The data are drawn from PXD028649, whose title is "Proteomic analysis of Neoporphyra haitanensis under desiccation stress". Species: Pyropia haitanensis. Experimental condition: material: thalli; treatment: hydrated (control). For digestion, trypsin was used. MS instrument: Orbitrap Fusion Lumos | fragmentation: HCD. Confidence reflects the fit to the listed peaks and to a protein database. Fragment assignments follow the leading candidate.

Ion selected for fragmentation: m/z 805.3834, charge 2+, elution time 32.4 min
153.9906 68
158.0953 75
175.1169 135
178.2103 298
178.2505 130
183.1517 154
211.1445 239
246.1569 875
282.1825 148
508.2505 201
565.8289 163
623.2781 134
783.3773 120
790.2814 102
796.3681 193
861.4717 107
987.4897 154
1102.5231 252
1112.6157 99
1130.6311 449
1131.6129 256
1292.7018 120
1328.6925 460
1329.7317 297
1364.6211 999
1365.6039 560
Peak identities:
175.12: y1
246.16: y2
508.25: y4
623.28: y5
987.49: b9
1102.52: b10
1364.62: b12
158.10: y1-NH3
796.37: p-H2O²⁺
Best match: HAVQLSTIDDFDAR with a sodium ion in place of a proton (+21.982 Da) (unlocalised)
P(correct): 40%
Other possibilities: -
Observed mass: 1608.752 Da